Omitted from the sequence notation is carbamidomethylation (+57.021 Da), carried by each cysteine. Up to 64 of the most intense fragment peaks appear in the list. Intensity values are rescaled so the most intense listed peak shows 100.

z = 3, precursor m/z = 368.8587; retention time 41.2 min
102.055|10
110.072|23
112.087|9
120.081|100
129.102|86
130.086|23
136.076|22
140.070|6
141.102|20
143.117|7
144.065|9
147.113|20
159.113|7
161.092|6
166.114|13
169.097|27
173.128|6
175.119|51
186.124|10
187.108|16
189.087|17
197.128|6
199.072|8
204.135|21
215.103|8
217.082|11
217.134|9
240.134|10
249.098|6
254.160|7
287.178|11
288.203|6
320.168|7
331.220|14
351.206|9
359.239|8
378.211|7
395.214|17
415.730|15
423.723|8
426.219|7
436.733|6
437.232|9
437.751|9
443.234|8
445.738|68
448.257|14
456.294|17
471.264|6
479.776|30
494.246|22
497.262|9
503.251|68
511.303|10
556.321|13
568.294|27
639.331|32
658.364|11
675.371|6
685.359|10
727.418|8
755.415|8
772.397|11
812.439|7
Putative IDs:
#1 VDTSELERR (confidence 0.99)
PTMs: none
Chemical formula: C44H77N15O18
Share of listed intensity explained: 33%
Source protein: Secretory carrier-associated membrane protein (DPMN_110234, A0A9D4KBR6)
Observed mass: 1103.554 Da
Order not shown by the fragments: S4-E5, L6-E7
Interpreted peaks:
102.055|10 "Imm-E"
110.072|23 "?"
112.087|9 "Imm-R-NH3"
120.081|100 "?"
129.102|86 "?"
130.086|23 "?"
136.076|22 "?"
140.070|6 "?"
141.102|20 "?"
143.117|7 "?"
144.065|9 "?"
147.113|20 "?"
159.113|7 "?"
161.092|6 "?"
166.114|13 "y2++"
169.097|27 "?"
173.128|6 "?"
175.119|51 "y1"
186.124|10 "?"
187.108|16 "a2"
189.087|17 "?"
197.128|6 "?"
199.072|8 "?"
204.135|21 "?"
215.103|8 "b2"
217.082|11 "?"
217.134|9 "?"
240.134|10 "?"
249.098|6 "?"
254.160|7 "?"
287.178|11 "y4++"
288.203|6 "?"
320.168|7 "?"
331.220|14 "y2"
351.206|9 "?"
359.239|8 "?"
378.211|7 "?"
395.214|17 "y6++"
415.730|15 "?"
423.723|8 "?"
426.219|7 "?"
436.733|6 "y7-H2O++"
437.232|9 "?"
437.751|9 "?"
443.234|8 "y3-NH3"
445.738|68 "y7++"
448.257|14 "?"
456.294|17 "?"
471.264|6 "?"
479.776|30 "?"
494.246|22 "y8-H2O++"
497.262|9 "?"
503.251|68 "y8++"
511.303|10 "?"
556.321|13 "y4-NH3"
568.294|27 "?"
639.331|32 "?"
658.364|11 "?"
675.371|6 "?"
685.359|10 "y5-NH3"
727.418|8 "?"
755.415|8 "?"
772.397|11 "y6-NH3"
812.439|7 "?"

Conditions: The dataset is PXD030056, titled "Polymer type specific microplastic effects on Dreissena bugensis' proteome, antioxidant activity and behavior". Sample source (organism): Dreissena rostriformis bugensis. Experimental condition: material: digestive gland. Digestion of the proteins employed trypsin. Data were collected on Q Exactive HF-X.